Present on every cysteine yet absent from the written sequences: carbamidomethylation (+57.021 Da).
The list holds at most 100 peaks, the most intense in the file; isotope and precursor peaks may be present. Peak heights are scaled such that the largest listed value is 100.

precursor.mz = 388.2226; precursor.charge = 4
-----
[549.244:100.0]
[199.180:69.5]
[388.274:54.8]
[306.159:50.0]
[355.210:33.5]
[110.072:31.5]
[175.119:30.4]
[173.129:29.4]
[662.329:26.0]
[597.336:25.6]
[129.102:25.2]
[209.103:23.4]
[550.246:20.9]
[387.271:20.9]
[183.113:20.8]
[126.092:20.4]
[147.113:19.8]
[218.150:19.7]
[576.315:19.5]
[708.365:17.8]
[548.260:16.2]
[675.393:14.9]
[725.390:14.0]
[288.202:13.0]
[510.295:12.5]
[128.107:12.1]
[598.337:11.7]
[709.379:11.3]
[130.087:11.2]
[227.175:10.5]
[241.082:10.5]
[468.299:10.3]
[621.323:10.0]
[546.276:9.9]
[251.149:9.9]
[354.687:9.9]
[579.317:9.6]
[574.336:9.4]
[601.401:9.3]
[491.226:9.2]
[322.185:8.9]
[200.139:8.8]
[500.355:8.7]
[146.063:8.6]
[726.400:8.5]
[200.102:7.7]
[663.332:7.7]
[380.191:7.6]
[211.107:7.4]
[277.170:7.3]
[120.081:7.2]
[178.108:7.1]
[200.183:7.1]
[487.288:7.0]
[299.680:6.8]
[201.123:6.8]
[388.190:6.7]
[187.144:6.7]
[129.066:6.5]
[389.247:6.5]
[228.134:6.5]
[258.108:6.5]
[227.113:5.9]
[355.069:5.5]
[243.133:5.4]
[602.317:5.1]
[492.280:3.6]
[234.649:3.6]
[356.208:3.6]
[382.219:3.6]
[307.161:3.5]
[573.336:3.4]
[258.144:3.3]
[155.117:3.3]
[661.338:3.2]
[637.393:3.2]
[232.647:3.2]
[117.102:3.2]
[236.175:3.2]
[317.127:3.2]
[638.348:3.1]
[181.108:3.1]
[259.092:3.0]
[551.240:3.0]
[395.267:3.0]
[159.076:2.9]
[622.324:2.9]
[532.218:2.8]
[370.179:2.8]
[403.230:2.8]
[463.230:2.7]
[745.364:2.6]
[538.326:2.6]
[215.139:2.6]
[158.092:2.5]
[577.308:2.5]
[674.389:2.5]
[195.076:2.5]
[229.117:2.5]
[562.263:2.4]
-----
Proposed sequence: [Acetyl]-KKLDAQVQELHAK, 0.85; another sequence or form, 0.15
Molecular formula: C68H116N20O21 | Monoisotopic mass: 1548.8624 Da | Error: -0.7 ppm | Species: Mus musculus | Neutral mass: 1548.861 Da | Order not shown by the fragments: K1-A5, Q6-V7
Interpreted peaks: y3 355.210, Imm-H 110.072, y5 597.336, y1-H2O 129.102, y1 147.113, y2 218.150, y6-NH3 708.365, y6 725.390, b4-NH3 510.295, y5 isotope 598.337, b6-NH3 709.379, y1-NH3 130.087, y6-NH3++ 354.687, y5-H2O 579.317, int LHA 322.185, y2-H2O 200.139, y6 isotope 726.400, int ELH 380.191, y3++ 178.108, b5++ 299.680, y2-NH3 201.123, y4++ 234.649, b3-NH3 395.267

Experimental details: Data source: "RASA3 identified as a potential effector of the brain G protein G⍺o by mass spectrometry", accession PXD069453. The sample material stems from Mus musculus. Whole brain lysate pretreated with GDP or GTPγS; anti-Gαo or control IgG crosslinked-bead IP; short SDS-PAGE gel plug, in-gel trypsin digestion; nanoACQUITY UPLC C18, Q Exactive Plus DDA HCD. Experimental condition: material: whole brain lysate immunoprecipitate; treatment: control IgG IP; extract: gel plug in-gel tryptic digest. Enzymatic digestion was performed using trypsin. The mass spectrometer was Q Exactive Plus.